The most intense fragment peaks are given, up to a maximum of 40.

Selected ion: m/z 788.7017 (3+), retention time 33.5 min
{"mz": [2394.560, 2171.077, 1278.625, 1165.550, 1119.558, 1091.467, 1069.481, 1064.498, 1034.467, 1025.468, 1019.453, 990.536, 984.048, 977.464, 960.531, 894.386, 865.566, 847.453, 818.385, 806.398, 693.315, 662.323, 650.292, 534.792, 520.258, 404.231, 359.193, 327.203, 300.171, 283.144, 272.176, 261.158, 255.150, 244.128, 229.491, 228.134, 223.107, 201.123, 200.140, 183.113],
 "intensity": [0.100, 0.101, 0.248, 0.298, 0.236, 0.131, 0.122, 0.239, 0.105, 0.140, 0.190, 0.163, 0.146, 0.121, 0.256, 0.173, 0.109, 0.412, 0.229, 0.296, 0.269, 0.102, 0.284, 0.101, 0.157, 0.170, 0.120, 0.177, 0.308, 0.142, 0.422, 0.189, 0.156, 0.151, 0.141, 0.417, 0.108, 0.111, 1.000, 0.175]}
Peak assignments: {"200.140": "a2", "228.134": "b2", "1019.453": "y16++", "261.158": "y2", "327.203": "b3", "894.386": "y14++", "520.258": "y4", "244.128": "y2-NH3", "1025.468": "y8"}
Interpretation: NLVSYFEENDKYINDMQNK
Assignment confidence: fairly high, 90%
Formula: C103H154N26O36S
Error: +3.9 ppm
Bonds covered: 6 of 18

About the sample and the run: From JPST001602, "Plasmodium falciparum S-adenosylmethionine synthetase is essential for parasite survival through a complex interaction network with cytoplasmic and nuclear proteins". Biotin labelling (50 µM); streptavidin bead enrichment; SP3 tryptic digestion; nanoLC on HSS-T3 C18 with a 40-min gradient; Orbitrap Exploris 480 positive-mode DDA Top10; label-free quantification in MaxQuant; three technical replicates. Experimental condition: organism: Plasmodium falciparum; strain: NF54; extract: streptavidin pull-down of biotinylated proteins; method: nanoLC-MS/MS Orbitrap Exploris 480 DDA positive mode. Digestion of the proteins employed trypsin. The fragments were produced by HCD.